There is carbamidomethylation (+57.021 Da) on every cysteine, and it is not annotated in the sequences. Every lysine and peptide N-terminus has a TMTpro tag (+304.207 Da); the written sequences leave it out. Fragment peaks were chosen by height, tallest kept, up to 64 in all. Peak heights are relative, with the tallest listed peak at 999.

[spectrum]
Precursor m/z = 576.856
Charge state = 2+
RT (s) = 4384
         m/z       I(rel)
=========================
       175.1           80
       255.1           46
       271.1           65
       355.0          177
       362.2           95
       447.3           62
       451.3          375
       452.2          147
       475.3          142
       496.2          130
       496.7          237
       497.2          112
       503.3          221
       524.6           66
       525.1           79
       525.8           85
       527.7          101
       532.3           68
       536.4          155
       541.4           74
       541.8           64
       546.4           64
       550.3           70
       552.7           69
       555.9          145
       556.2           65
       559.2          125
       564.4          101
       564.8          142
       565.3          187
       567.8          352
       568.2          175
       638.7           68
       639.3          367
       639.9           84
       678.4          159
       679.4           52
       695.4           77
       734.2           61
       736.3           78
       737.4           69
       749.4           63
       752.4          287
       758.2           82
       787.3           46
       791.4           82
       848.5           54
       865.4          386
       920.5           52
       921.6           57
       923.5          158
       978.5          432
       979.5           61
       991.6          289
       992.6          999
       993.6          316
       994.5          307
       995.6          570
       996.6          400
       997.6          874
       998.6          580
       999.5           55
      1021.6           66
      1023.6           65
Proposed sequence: GIGYGLLR - 99%
PTMs: only the fixed ones | Chemical formula: C47[13C]7H90N12[15N]2O13 | Calculated mass: 1151.6987 Da | Intensity explained: 21% | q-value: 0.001 | Organism: Streptomyces formicae
Matched peaks:
b7	978.5
b6	865.4
p-H2O^2	567.8
b5	752.4
y6	678.4
b2	475.3
b1	362.2
y7	791.4
y1	175.1
b4	695.4
b3	532.3
y2-NH3	271.1
a2	447.3
b7 M+1	979.5
y6 M+1	679.4

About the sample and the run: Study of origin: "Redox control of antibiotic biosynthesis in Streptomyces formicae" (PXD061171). Sampled organism(s): Streptomyces formicae. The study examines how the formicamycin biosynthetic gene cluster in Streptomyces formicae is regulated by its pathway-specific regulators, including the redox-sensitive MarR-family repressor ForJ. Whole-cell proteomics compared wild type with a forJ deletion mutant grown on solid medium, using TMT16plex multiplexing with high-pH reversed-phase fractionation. The digesting enzyme was trypsin. The instrument in this experiment was Orbitrap Eclipse; ions were fragmented by CID. The fragment scans are low resolution (about ±0.5 m/z).